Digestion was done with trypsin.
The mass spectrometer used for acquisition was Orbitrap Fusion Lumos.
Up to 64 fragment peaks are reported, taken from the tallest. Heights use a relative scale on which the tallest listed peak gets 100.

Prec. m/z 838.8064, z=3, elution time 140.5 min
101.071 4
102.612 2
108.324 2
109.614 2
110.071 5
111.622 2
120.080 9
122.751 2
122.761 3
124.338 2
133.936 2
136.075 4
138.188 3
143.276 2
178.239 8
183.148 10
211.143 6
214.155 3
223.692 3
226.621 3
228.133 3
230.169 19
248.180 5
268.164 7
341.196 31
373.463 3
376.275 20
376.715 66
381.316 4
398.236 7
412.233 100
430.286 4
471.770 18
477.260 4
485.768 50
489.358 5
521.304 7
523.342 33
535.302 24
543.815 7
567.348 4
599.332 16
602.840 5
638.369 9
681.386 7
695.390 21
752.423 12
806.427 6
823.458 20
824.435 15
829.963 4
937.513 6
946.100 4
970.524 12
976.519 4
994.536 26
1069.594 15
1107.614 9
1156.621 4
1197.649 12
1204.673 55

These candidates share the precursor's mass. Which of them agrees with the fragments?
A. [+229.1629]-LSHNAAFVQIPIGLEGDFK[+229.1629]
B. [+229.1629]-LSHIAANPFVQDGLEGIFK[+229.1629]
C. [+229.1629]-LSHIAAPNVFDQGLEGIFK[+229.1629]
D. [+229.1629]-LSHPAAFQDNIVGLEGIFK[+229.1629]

Option A, [+229.1629]-LSHNAAFVQIPIGLEGDFK[+229.1629]. Matched b and y ions: 24 for A, 5 for B, 4 for C and 4 for D.

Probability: 0.99
Annotated peaks:
376.275 → y1
523.342 → y2
638.369 → y3
695.390 → y4
824.435 → y5
937.513 → y6
994.536 → y7
1107.614 → y8
1204.673 → y9
602.840 → y9^2
430.286 → b2
567.348 → b3
681.386 → b4
341.196 → b4^2
752.423 → b5
376.715 → b5^2
823.458 → b6
412.233 → b6^2
970.524 → b7
485.768 → b7^2
1069.594 → b8
535.302 → b8^2
1197.649 → b9
599.332 → b9^2
976.519 → y7-H2O
806.427 → b6-NH3
183.148 → int(IP-CO)
211.143 → int(IP)
228.133 → int(VQ)
268.164 → int(PIG)
101.071 → imm Q
110.071 → imm H
120.080 → imm F
230.169 → cleaved tag